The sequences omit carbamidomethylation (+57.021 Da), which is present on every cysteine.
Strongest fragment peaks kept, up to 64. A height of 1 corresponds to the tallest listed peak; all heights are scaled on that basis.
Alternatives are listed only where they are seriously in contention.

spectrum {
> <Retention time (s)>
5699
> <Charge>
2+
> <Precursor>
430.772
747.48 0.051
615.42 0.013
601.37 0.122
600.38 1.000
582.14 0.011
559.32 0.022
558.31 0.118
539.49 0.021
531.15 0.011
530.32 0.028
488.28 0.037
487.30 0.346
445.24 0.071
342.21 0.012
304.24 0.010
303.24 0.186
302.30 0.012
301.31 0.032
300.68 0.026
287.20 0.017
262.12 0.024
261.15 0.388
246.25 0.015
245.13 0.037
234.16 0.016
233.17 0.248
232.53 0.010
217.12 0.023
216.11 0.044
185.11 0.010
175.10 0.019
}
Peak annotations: y1+ 175.10, a2+ 233.17, b2+ 261.15, y6++ 300.68, y3+ 303.24, b4+ 445.24, y5+ 487.30, y5+ iso1 488.28, a5+ 530.32, b5+ 558.31, b5+ iso1 559.32, y6+ 600.38, y6+ iso1 601.37, b6+ 615.42, y7+ 747.48
Call: IFIALGAR, high, 99%
Mods: none | Elemental formula: C41H69N11O9 | Monoisotopic mass: 859.5280 Da | Intensity explained: 90% | Bond coverage: 7 of 7 | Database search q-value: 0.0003 | Measured neutral mass: 859.529 Da | Order not fixed by the main ion series: none

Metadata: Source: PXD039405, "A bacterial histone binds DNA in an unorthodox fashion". Sample details: organism: Bdellovibrio bacteriovorus; material: cells; extract: sucrose gradient top fraction (soluble cytosolic proteins); method: LTQ Orbitrap Velos, CID, 120 min stepped gradient. Protease for the digest: trypsin. The fragmentation method was CID. Fragment masses are of low resolution, good to about 0.5 m/z.